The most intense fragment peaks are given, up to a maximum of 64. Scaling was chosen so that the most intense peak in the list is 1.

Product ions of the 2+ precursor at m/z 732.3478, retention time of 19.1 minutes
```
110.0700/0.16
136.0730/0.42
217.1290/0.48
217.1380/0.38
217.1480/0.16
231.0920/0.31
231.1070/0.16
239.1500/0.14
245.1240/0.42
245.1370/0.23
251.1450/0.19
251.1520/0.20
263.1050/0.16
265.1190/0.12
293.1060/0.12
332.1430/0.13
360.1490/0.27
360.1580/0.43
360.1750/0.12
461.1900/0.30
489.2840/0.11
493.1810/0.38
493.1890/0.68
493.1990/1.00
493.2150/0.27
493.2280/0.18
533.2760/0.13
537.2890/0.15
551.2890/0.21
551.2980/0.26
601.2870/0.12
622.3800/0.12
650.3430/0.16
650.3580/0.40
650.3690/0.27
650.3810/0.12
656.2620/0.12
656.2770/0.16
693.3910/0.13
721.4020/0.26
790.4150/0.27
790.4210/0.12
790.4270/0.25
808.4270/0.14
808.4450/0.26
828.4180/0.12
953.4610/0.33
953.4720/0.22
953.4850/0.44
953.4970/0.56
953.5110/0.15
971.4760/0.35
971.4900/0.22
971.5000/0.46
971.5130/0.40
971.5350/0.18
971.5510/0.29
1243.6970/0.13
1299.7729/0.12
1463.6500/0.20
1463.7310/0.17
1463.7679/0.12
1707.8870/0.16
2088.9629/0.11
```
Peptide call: LHGGSVVASYPFDD, probable
Modified residues: none
Theoretical neutral mass: 1462.6729 Da
Precursor mass error: +5.6 ppm
From protein: Carboxypeptidase D (CPD, O75976)
Position in protein: 256-269
Species: Homo sapiens
Stretches of unproven order: L1-H2, G3-V6, P11-D14
Interpreted peaks:
```
110.0700/0.16 "imm. H"
136.0730/0.42 "imm. Y"
217.1290/0.48 "unknown"
217.1380/0.38 "unknown"
217.1480/0.16 "unknown"
231.0920/0.31 "unknown"
231.1070/0.16 "unknown"
239.1500/0.14 "unknown"
245.1240/0.42 "unknown"
245.1370/0.23 "unknown"
251.1450/0.19 "unknown"
251.1520/0.20 "b2"
263.1050/0.16 "unknown"
265.1190/0.12 "unknown"
293.1060/0.12 "unknown"
332.1430/0.13 "unknown"
360.1490/0.27 "unknown"
360.1580/0.43 "PFD internal"
360.1750/0.12 "unknown"
461.1900/0.30 "unknown"
489.2840/0.11 "unknown"
493.1810/0.38 "unknown"
493.1890/0.68 "y4"
493.1990/1.00 "unknown"
493.2150/0.27 "unknown"
493.2280/0.18 "unknown"
533.2760/0.13 "b6-H2O"
537.2890/0.15 "unknown"
551.2890/0.21 "unknown"
551.2980/0.26 "b6"
601.2870/0.12 "unknown"
622.3800/0.12 "unknown"
650.3430/0.16 "unknown"
650.3580/0.40 "b7"
650.3690/0.27 "unknown"
650.3810/0.12 "unknown"
656.2620/0.12 "y5"
656.2770/0.16 "unknown"
693.3910/0.13 "unknown"
721.4020/0.26 "b8"
790.4150/0.27 "unknown"
790.4210/0.12 "b9-H2O"
790.4270/0.25 "unknown"
808.4270/0.14 "b9"
808.4450/0.26 "unknown"
828.4180/0.12 "unknown"
953.4610/0.33 "unknown"
953.4720/0.22 "unknown"
953.4850/0.44 "b10-H2O"
953.4970/0.56 "unknown"
953.5110/0.15 "unknown"
971.4760/0.35 "unknown"
971.4900/0.22 "b10"
971.5000/0.46 "unknown"
971.5130/0.40 "unknown"
971.5350/0.18 "unknown"
971.5510/0.29 "unknown"
1243.6970/0.13 "unknown"
1299.7729/0.12 "unknown"
1463.6500/0.20 "unknown"
1463.7310/0.17 "unknown"
1463.7679/0.12 "unknown"
1707.8870/0.16 "unknown"
2088.9629/0.11 "unknown"
```

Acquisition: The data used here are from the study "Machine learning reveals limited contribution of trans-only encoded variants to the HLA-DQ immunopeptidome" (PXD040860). This one is from Homo sapiens. Peptides analyzed as is, no protease digest. The measurements were made on TripleTOF 5600.